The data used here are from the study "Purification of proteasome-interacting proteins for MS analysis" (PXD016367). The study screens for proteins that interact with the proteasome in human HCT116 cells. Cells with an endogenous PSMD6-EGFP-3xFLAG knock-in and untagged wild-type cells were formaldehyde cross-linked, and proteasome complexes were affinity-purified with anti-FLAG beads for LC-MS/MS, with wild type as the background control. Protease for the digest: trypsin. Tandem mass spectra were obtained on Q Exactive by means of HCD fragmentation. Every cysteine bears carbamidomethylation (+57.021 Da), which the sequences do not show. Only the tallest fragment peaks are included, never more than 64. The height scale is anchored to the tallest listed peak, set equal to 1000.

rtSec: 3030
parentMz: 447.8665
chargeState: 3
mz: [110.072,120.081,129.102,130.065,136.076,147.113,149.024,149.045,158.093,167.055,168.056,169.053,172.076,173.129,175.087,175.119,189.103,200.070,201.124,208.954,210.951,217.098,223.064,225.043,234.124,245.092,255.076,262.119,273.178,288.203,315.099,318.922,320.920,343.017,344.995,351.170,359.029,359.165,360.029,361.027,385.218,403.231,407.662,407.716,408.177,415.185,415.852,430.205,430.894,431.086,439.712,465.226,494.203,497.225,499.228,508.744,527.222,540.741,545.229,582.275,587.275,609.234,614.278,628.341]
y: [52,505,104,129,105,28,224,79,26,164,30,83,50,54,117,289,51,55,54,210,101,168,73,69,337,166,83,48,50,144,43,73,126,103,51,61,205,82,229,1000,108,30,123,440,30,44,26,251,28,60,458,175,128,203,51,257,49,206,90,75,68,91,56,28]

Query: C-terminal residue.
Arginine, written R.

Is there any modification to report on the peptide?
Yes, report deamidation on N7 and oxidation on M9.

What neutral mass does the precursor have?
That works out to 1340.578 Da: (m/z − 1.00728) × 3.

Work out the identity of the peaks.
175.119: y1 +R; 494.203: y4 +GM[+15.9949]D; 609.234: y5 +N[+0.9840]; 439.712: y7^2 +LR; 497.225: y8^2 +D; 540.741: y9^2 +S; 614.278: y10^2 +F; 262.119: b2 +NF; 158.093: y1-NH3; 430.205: y4-CH4SO; 545.229: y5-CH4SO; 465.226: y8-CH4SO^2; 508.744: y9-CH4SO^2; 582.275: y10-CH4SO^2; 245.092: b2-NH3; 234.124: a2; 385.218: internal DLR; 120.081: imm. F

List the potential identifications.
NFSDLRN[+0.9840]GM[+15.9949]DR [almost certain]

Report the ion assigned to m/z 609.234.
The ion y5 accounts for m/z 609.234: the last 5 residues (NGMDR), charge 1+.